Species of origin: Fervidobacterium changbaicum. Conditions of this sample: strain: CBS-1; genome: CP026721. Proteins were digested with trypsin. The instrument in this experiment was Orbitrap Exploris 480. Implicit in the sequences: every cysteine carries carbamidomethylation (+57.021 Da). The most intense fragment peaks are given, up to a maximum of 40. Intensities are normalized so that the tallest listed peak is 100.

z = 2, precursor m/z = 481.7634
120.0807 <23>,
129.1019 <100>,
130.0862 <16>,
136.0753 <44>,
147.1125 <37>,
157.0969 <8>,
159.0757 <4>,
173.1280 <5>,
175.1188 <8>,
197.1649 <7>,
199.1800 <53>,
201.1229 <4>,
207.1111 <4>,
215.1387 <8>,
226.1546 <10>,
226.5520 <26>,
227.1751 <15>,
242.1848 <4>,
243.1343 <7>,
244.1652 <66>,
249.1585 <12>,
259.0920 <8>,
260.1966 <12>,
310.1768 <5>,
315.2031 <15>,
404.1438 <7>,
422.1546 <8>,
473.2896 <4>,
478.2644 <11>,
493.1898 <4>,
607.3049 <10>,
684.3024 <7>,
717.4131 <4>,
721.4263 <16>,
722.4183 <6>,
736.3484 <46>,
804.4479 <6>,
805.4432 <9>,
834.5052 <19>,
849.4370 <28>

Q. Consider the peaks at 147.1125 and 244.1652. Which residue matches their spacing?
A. The two peaks differ by 97.0527; this matches proline (P), residue mass 97.0528.

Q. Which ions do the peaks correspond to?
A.
y(1) +K	147.1125
y(2) +P	244.1652
y(3) +A	315.2031
y(4) +Y	478.2644
y(5) +E	607.3049
y(6) +E	736.3484
y(7) +L	849.4370
b(2) +IL	227.1751
y(1)-H2O	129.1019
y(1)-NH3	130.0862
y(2)-H2O	226.1546
a(2)	199.1800
LE-CO internal	215.1387
LE internal	243.1343
EE internal	259.0920
EEY-H2O internal	404.1438
EEY internal	422.1546
EEYA internal	493.1898
immonium Y	136.0753

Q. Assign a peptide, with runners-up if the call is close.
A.
1. ILEEYAPK	99%

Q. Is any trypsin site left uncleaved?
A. Missed sites: 0.

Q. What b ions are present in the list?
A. b2.

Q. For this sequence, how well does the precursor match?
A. Taking 481.7633 as the calculated m/z, the error equals +0.2 ppm.

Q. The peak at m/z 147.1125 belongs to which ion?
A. That peak, m/z 147.1125, is y(1): the last residue (K), charge 1+.